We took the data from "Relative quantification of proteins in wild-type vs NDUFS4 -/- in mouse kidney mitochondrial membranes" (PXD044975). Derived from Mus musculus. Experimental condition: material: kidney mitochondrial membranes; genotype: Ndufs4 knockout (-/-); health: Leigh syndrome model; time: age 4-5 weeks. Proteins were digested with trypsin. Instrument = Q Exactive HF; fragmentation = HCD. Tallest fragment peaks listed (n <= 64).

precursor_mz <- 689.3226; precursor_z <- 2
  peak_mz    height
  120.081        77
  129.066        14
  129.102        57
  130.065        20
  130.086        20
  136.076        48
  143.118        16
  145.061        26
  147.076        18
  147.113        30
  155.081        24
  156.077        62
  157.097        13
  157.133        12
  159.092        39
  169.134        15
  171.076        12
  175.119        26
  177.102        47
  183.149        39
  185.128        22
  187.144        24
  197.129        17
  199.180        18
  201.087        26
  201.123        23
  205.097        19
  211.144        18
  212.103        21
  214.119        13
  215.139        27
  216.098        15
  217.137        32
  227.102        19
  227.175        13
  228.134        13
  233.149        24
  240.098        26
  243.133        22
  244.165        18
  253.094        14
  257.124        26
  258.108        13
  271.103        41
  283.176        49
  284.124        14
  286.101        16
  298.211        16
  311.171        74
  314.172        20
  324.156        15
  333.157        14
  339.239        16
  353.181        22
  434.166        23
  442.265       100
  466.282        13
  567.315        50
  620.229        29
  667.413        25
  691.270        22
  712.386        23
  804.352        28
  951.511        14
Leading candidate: GFQQILAGEYDH
Estimated probability: 99%
Monoisotopic mass: 1376.6361 Da
Matched intensity: 28%
Bond coverage: 8 of 11
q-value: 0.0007
Protein's organism: Mus musculus
Precursor neutral mass: 1376.631 Da
Specificity: one end was not made by the enzyme
Residues the ladder does not order: G1-F2, Q4-I5, G8-E9
Interpreted peaks: {"y(1) +H": 156.077, "y(2) +D": 271.103, "y(3) +Y": 434.166, "y(5) +GE": 620.229, "y(6) +A": 691.270, "y(7) +L": 804.352, "b(2) +GF": 205.097, "b(3) +Q": 333.157, "y(2)-18": 253.094, "a(2)": 177.102, "internal AGE-18": 240.098, "internal AGE": 258.108, "internal ILA": 298.211, "imm(F)": 120.081, "imm(Y)": 136.076}